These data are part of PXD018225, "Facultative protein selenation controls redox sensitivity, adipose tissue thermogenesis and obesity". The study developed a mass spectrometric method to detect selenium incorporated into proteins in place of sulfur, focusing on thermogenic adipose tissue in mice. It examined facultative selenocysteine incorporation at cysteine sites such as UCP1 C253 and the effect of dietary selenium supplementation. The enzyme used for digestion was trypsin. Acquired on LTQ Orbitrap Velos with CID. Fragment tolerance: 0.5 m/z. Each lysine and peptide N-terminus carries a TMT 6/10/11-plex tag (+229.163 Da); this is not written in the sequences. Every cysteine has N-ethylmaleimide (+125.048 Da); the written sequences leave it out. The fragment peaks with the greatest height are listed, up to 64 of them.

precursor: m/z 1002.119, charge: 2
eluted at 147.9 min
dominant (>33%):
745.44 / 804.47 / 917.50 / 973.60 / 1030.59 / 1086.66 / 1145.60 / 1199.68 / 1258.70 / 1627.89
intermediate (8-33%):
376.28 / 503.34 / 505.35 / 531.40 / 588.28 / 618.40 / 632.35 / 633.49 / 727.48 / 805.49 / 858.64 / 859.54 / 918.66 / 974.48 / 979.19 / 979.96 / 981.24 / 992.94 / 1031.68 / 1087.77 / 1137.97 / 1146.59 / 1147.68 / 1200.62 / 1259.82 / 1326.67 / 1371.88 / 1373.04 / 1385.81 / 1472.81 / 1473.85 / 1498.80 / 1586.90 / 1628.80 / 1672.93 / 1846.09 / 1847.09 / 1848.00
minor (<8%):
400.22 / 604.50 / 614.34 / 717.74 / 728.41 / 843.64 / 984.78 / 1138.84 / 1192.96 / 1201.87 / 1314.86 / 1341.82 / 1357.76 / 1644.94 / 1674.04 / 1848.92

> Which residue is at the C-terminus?
Lysine, K.

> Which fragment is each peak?
376.28 → y1 +K
505.35 → y2 +E
618.40 → y3 +L
804.47 → y4 +W
917.50 → y5 +I
1030.59 → y6 +L
1145.60 → y7 +D
1258.70 → y8 +L
1371.88 → y9 +L
1472.81 → y10 +T
1672.93 → y12 +SL
531.40 → b3 +TSL
632.35 → b4 +T
745.44 → b5 +L
858.64 → b6 +L
973.60 → b7 +D
1086.66 → b8 +L
1199.68 → b9 +I
1385.81 → b10 +W
1498.80 → b11 +L
1627.89 → b12 +E
400.22 → b2-H2O
614.34 → b4-H2O
727.48 → b5-H2O
503.34 → a3
604.50 → a4
1357.76 → a10
992.94 → precursor-H2O++
633.49 → b4 isotope
728.41 → b5-H2O isotope
805.49 → y4 isotope
859.54 → b6 isotope
918.66 → y5 isotope
974.48 → b7 isotope
1031.68 → y6 isotope
1087.77 → b8 isotope
1146.59 → y7 isotope
1200.62 → b9 isotope
1259.82 → y8 isotope
1373.04 → y9 isotope
1473.85 → y10 isotope
1628.80 → b12 isotope
1674.04 → y12 isotope

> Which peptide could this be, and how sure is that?
1. TSLTLLDLIWLEK 0.99

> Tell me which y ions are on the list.
y1, y2, y3, y4, y5, y6, y7, y8, y9, y10 and y12.

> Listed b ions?
b3, b4, b5, b6, b7, b8, b9, b10, b11 and b12.

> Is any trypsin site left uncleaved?
No missed cleavages.

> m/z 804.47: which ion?
The ion at m/z 804.47 is y4, corresponding to the last 4 residues (WLEK), charge 1+.